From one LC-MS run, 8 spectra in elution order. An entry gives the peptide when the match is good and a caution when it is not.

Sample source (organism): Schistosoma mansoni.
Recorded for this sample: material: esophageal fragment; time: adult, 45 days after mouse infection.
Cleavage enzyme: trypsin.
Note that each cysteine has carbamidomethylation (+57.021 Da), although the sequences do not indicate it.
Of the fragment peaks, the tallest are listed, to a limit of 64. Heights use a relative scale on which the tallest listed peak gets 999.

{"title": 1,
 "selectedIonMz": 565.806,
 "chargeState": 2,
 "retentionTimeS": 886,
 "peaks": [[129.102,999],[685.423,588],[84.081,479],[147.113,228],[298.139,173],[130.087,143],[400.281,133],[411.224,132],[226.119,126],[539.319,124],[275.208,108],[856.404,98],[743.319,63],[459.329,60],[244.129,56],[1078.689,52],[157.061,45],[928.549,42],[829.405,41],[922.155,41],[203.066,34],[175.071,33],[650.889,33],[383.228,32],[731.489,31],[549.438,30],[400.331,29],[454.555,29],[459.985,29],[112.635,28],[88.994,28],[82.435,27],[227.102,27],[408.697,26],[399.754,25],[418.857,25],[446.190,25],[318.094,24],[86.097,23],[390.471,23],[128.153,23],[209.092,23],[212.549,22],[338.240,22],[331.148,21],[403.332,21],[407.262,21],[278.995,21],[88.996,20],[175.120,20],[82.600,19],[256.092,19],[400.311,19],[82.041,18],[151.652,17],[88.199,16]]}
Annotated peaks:
* 147.113 = y1+ +K
* 275.208 = y2+ +K
* 459.329 = y4+ +AL
* 685.423 = y6+ +PE
* 407.262 = y7++ +K
* 928.549 = y8+ +D
* 203.066 = b2+ +SD
* 318.094 = b3+ +D
* 446.190 = b4+ +K
* 743.319 = b7+ +PEA
* 856.404 = b8+ +L
* 129.102 = y1-H2O+
* 130.087 = y1-NH3+
* 175.071 = a2+
* 298.139 = PEA internal
* 411.224 = PEAL internal
* 539.319 = PEALK internal
* 84.081 = K-NH3 immonium
* 86.097 = L/I immonium
ID: SDDKPEALKK (prob. 0.99)

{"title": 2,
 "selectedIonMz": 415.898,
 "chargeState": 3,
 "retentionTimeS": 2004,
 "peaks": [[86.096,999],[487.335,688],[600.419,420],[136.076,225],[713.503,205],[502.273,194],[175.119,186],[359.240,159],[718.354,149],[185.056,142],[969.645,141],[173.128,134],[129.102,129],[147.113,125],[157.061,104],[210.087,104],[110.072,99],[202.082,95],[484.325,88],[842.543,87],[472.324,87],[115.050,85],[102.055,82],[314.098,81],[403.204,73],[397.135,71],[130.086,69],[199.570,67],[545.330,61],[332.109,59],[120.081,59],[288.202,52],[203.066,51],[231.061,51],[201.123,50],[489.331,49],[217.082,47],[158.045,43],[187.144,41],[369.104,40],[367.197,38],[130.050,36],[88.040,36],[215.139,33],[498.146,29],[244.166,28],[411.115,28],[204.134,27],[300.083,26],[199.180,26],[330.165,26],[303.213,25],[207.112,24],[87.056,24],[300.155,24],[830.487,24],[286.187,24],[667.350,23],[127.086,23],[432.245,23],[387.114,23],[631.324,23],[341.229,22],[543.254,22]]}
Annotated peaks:
* 147.113 = y1+ +K
* 303.213 = y2+ +R
* 487.335 = y4+ +AL
* 600.419 = y5+ +I
* 713.503 = y6+ +L
* 842.543 = y7+ +E
* 202.082 = b2+ +SN
* 129.102 = y1-H2O+
* 130.086 = y1-NH3+
* 286.187 = y2-NH3+
* 185.056 = b2-NH3+
* 300.083 = b3-NH3+
* 387.114 = b4-NH3+
* 203.066 = DS internal
* 217.082 = SE internal
* 314.098 = DSE-H2O internal
* 330.165 = SEL internal
* 332.109 = DSE internal
* 341.229 = ALR internal
* 86.096 = L/I immonium
* 87.056 = N immonium
* 88.040 = D immonium
* 102.055 = E immonium
ID: SNDSELIALRK (prob. 0.99)

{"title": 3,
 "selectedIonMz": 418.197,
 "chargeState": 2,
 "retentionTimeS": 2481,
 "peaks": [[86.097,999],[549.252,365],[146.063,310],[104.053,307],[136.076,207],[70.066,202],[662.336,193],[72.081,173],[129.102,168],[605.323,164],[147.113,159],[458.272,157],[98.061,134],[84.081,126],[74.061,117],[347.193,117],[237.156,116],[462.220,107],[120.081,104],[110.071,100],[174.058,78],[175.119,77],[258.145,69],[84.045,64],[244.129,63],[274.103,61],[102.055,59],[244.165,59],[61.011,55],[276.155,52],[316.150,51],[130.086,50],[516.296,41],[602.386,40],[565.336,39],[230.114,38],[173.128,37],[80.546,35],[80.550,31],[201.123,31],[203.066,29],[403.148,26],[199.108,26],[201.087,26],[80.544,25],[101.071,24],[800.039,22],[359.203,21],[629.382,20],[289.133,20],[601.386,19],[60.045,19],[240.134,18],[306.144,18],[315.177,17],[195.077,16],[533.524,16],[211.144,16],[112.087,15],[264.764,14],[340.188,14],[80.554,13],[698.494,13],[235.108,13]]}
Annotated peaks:
* 147.113 = y1+ +K
* 276.155 = y2+ +E
* 347.193 = y3+ +A
* 462.220 = y4+ +D
* 549.252 = y5+ +S
* 662.336 = y6+ +L
* 174.058 = b1+ +(+42.01)-M
* 129.102 = y1-H2O+
* 130.086 = y1-NH3+
* 258.145 = y2-H2O+
* 146.063 = a1+
* 173.128 = LS-CO internal
* 201.087 = AE internal
* 201.123 = LS internal
* 203.066 = SD internal
* 274.103 = SDA internal
* 316.150 = LSD internal
* 403.148 = SDAE internal
* 60.045 = S immonium
* 84.045 = E-H2O immonium
* 84.081 = K-NH3 immonium
* 86.097 = L/I immonium
* 102.055 = E immonium
* 104.053 = M immonium
ID: (+42.01)-MLSDAEK (prob. 0.99)

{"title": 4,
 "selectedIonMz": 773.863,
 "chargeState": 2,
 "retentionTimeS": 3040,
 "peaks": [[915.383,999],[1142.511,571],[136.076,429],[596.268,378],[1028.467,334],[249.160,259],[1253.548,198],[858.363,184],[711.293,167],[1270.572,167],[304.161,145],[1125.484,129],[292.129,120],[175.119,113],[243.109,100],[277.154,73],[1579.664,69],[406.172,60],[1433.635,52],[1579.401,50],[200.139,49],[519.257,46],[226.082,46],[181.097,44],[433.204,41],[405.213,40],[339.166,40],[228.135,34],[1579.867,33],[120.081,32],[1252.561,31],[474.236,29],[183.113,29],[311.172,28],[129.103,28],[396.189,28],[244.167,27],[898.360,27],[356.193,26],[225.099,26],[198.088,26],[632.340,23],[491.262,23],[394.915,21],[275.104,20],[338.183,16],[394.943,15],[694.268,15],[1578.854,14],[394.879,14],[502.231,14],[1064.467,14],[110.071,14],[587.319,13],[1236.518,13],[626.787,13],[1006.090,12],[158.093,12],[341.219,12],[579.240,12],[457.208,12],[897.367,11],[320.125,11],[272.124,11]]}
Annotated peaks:
* 175.119 = y1+ +R
* 304.161 = y2+ +E
* 433.204 = y3+ +E
* 596.268 = y4+ +Y
* 711.293 = y5+ +D
* 858.363 = y6+ +F
* 915.383 = y7+ +G
* 1028.467 = y8+ +L
* 1142.511 = y9+ +N
* 1270.572 = y10+ +Q
* 1433.635 = y11+ +Y
* 277.154 = b2+ +IY
* 405.213 = b3+ +Q
* 519.257 = b4+ +N
* 632.340 = b5+ +L
* 158.093 = y1-NH3+
* 579.240 = y4-NH3+
* 694.268 = y5-NH3+
* 897.367 = y7-H2O+
* 898.360 = y7-NH3+
* 1125.484 = y9-NH3+
* 1252.561 = y10-H2O+
* 1253.548 = y10-NH3+
* 626.787 = y10-H2O++
* 502.231 = b4-NH3+
* 249.160 = a2+
* 491.262 = a4+
* 200.139 = NL-CO internal
* 228.135 = NL internal
* 243.109 = QN internal
* 292.129 = YQ internal
* 320.125 = GFD internal
* 356.193 = QNL internal
* 406.172 = YQN internal
* 120.081 = F immonium
* 136.076 = Y immonium
ID: IYQNLGFDYEER (prob. 0.99)

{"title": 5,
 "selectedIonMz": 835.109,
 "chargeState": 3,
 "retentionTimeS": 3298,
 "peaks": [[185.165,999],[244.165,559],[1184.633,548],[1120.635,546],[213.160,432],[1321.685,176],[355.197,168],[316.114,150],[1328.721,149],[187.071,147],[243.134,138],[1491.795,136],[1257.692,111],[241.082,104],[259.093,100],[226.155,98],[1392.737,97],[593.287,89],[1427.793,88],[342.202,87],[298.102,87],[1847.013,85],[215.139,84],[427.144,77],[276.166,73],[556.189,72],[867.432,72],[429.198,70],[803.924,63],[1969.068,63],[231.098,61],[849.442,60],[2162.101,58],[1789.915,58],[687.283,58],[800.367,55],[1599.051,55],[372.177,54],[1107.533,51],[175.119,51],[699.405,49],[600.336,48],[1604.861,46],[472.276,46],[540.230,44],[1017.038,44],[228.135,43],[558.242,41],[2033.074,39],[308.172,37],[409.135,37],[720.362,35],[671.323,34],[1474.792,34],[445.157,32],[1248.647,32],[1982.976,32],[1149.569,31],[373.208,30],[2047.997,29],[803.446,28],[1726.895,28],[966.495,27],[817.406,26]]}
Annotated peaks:
* 244.165 = y2+ +PK
* 373.208 = y3+ +E
* 472.276 = y4+ +V
* 600.336 = y5+ +Q
* 699.405 = y6+ +V
* 1184.633 = y10+
* 1321.685 = y11+ +H
* 1392.737 = y12+ +A
* 1491.795 = y13+ +V
* 1847.013 = y16+ +ELI
* 2033.074 = y18+ +GE
* 1017.038 = y18++
* 2162.101 = y19+ +E
* 213.160 = b2+ +VI
* 342.202 = b3+ +E
* 226.155 = y2-H2O+
* 355.197 = y3-H2O+
* 1120.635 = y10-CH4SO+
* 1257.692 = y11-CH4SO+
* 1427.793 = y13-CH4SO+
* 1969.068 = y18-CH4SO+
* 185.165 = a2+
* 187.071 = EG internal
* 215.139 = IE-CO internal
* 228.135 = QV internal
* 231.098 = EE-CO internal
* 241.082 = EE-H2O internal
* 243.134 = IE internal
* 259.093 = EE internal
* 298.102 = EEG-H2O internal
* 308.172 = VAH internal
* 316.114 = EEG internal
* 372.177 = IEE internal
* 429.198 = IEEG internal
* 445.157 = EEGE internal
ID: VIEEGEELIVAHPM(+15.99)LQVQVEPK (prob. 0.99)

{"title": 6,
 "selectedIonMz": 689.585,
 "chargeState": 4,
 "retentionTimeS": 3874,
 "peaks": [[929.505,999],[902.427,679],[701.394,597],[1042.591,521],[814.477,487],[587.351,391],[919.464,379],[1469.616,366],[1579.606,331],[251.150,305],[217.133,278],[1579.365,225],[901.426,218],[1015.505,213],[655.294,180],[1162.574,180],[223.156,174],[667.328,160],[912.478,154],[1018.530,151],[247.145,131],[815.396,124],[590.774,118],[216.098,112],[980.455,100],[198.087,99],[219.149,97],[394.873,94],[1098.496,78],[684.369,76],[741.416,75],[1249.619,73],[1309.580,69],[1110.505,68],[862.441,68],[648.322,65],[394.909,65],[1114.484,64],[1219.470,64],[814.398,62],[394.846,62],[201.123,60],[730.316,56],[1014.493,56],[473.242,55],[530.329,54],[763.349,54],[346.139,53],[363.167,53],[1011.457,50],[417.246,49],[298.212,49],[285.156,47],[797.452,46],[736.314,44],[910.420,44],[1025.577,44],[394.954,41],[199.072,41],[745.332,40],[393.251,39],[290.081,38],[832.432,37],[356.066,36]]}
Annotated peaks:
* 417.246 = y3+ +LER
* 530.329 = y4+ +L
* 587.351 = y5+ +G
* 701.394 = y6+ +N
* 814.477 = y7+ +L
* 929.505 = y8+ +D
* 1042.591 = y9+ +I
* 251.150 = b2+ +HL
* 980.455 = b8+
* 590.774 = b10++ +EA
* 1309.580 = b11+ +E
* 655.294 = b11++
* 1469.616 = b12+ +C
* 684.369 = y6-NH3+
* 797.452 = y7-NH3+
* 912.478 = y8-NH3+
* 815.396 = y14-NH3++
* 223.156 = a2+
* 201.123 = LS internal
* 285.156 = LNG internal
* 290.081 = EC internal
* 473.242 = PFID internal
ID: HLSEYNHVEAECPFIDLNGLLER (prob. 0.99)

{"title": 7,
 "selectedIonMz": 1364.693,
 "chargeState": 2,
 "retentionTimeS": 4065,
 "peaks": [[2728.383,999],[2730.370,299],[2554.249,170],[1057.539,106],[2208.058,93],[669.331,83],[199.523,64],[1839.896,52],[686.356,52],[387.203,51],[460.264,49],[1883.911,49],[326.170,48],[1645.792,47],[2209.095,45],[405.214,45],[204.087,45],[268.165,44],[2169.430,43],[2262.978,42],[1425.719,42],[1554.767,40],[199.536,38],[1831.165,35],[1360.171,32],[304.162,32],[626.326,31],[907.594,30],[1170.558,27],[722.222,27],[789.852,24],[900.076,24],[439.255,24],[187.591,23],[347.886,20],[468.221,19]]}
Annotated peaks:
* 304.162 = y2+ +ER
* 460.264 = y3+ +R
* 686.356 = y5+ +PE
* 1057.539 = y9+
* 2554.249 = b24+
* 669.331 = y5-NH3+
* 2208.058 = y20-NH3+
* 268.165 = b3-H2O+
* 2728.383 = precursor+
* 326.170 = PVE internal
* 405.214 = SVFA internal
* 439.255 = PVEL internal
ID: VSVFAPVELESEALAETAAQPERER (prob. 0.60)

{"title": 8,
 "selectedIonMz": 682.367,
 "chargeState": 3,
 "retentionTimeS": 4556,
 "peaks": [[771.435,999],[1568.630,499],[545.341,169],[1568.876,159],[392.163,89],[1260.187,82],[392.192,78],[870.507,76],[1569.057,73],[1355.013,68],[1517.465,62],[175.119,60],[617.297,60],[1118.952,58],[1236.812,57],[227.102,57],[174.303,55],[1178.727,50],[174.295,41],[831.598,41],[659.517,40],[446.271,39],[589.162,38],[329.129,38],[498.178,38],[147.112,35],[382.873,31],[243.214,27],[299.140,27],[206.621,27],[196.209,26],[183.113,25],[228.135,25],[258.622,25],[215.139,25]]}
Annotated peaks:
* 175.119 = y1+ +R
* 446.271 = y4+ +SLA
* 545.341 = y5+ +V
* 771.435 = y7+ +PE
* 870.507 = y8+ +V
* 617.297 = b6+
* 215.139 = TL internal
* 227.102 = PE internal
ID: AM(+15.99)GLDIVNMTLVPEVSLAR (prob. 0.85)